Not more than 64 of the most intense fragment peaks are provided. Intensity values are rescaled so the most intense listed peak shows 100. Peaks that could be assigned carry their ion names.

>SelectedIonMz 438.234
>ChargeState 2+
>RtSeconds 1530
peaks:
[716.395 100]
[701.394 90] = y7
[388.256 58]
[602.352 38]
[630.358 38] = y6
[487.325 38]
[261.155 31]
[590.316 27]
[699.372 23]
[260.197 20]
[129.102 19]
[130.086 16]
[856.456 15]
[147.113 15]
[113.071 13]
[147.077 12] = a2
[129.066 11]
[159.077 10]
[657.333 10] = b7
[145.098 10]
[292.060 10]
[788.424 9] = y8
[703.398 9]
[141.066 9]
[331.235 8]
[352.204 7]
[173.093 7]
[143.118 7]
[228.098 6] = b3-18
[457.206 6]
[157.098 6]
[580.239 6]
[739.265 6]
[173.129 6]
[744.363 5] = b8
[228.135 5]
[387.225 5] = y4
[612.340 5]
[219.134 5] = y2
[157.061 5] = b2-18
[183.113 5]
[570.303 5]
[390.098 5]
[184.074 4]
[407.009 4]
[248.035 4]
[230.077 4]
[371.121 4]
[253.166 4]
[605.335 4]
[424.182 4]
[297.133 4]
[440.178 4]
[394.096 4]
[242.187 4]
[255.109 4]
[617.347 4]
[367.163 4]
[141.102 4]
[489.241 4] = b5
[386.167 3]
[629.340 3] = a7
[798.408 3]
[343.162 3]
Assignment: SSASRPASL
Confidence: secure, 99%
PTMs: none; Molecular formula: C35H62N12O14; Calculated monoisotopic mass: 874.4508 Da; Intensity explained: 24%; Cleavages seen: 6 of 8
Another precursor seems to contribute: GTNDVGALK (2+, m/z 437.74): y1 147.113, b2 159.077, y2 260.197, y3 331.235, y4 388.256, y5 487.325, y6 602.352, y7 716.395

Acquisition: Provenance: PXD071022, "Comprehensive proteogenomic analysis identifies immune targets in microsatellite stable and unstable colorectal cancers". Sampled organism(s): Homo sapiens. Experimental condition: material: primary tumor tissue (colon); clinical group: gastrointestinal stromal tumor; extract: HLA class I peptides (W6/32 immunoprecipitation). The peptides went into the measurement without being digested by a protease. Recorded on Orbitrap Ascend.